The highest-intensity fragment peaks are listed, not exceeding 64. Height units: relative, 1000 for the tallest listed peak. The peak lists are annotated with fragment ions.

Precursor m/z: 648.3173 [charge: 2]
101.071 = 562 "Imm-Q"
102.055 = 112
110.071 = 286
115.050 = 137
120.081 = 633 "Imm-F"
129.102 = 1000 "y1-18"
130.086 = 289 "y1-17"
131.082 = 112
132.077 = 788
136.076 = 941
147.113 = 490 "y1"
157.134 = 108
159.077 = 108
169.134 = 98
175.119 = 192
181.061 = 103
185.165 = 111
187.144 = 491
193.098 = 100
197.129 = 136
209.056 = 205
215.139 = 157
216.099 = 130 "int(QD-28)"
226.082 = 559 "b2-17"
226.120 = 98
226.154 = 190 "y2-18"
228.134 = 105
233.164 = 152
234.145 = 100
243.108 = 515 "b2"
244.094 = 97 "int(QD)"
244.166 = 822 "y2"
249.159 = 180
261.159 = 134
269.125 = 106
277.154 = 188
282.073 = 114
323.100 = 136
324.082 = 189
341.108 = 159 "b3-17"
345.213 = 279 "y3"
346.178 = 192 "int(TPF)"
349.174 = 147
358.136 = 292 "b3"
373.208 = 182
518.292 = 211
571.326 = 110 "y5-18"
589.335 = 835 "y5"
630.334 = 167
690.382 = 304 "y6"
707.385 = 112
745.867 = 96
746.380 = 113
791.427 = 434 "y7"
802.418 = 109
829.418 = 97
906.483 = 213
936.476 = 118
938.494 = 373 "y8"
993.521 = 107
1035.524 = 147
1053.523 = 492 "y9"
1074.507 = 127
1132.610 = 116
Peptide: NQDFTTPFTPK, confident
Modifications: none
Elemental formula: C59H86N14O19
Share of listed intensity explained: 53%
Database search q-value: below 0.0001

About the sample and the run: The specimen is from Maribacter sp. MAR_2009_72. The sample: strain: MAR_2009_72 (DSM 29384); material: cells; medium: HaHa_100V with 0.3 g/L casamino acids; treatment: galactose; dose: 2 g/L; time: harvest at OD600 0.25. Proteins were subjected to digestion with trypsin. Instrument used: Q Exactive HF. Fragmentation used: HCD.